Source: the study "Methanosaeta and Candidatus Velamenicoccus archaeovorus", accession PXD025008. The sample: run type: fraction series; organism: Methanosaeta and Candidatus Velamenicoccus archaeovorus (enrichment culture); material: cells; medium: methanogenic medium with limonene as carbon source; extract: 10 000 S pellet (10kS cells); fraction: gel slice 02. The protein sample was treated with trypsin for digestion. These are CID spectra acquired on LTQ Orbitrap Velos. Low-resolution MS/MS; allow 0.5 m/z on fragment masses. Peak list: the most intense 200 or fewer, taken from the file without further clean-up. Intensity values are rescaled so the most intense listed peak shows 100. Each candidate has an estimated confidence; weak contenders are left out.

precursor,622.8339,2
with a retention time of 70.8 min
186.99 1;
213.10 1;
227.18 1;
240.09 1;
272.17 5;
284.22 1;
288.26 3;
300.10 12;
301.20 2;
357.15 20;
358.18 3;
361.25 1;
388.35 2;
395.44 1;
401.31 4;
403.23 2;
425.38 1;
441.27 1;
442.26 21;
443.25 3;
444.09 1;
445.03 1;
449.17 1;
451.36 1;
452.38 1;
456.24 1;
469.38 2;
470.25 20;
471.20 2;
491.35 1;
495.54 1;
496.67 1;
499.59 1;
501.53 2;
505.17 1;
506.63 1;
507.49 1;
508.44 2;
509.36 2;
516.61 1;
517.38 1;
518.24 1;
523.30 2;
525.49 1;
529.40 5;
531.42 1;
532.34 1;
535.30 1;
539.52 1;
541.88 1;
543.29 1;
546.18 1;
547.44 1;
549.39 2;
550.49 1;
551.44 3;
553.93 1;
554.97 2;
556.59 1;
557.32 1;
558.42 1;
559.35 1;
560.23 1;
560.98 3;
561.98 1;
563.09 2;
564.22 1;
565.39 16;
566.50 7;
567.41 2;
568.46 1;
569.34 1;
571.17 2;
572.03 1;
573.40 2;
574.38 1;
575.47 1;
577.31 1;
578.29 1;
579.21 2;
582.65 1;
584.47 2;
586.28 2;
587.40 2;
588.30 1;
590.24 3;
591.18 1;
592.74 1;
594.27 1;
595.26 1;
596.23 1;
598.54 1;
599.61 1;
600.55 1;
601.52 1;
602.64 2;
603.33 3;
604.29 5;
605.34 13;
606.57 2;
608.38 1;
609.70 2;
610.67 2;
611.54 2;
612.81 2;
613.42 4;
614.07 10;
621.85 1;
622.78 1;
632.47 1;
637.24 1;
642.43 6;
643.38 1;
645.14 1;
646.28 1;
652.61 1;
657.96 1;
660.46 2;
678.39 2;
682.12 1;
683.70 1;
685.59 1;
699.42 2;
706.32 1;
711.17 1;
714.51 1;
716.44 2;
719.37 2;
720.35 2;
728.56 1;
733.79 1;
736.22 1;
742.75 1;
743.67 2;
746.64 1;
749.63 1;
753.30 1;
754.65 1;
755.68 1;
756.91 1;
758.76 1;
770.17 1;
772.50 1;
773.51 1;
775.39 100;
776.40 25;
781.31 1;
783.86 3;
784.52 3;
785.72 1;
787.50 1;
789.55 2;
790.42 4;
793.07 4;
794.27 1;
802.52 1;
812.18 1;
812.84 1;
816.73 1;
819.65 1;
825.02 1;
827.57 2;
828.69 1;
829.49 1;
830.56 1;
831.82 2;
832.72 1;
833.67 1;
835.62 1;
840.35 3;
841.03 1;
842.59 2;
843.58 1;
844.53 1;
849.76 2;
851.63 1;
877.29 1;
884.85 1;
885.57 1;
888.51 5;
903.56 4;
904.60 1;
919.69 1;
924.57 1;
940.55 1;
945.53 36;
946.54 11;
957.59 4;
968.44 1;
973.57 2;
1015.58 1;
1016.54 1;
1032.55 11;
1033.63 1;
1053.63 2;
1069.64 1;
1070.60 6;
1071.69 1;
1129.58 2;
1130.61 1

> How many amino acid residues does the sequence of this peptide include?
10 residues in total.

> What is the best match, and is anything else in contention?
LWGLPFQMRP
Reliability: 0.99

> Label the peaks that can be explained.
b2 (300.10); b3 (357.15); b3 isotope (358.18); y3 (403.23); a4 (442.26); b4 (470.25); b4 isotope (471.20); b9++ (565.39); p-H2O++ (614.07); y5 (678.39); y6 (775.39); y6 isotope (776.40); b7 (842.59); b7 isotope (843.58); y7 (888.51); y8 (945.53); y8 isotope (946.54); b8 (973.57); b9 (1129.58); b9 isotope (1130.61)

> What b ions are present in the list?
b2, b3, b4, b7, b8 and b9.

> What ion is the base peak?
Ion y6 is the peak at m/z 775.39: the last 6 residues (PFQMRP), charge 1+.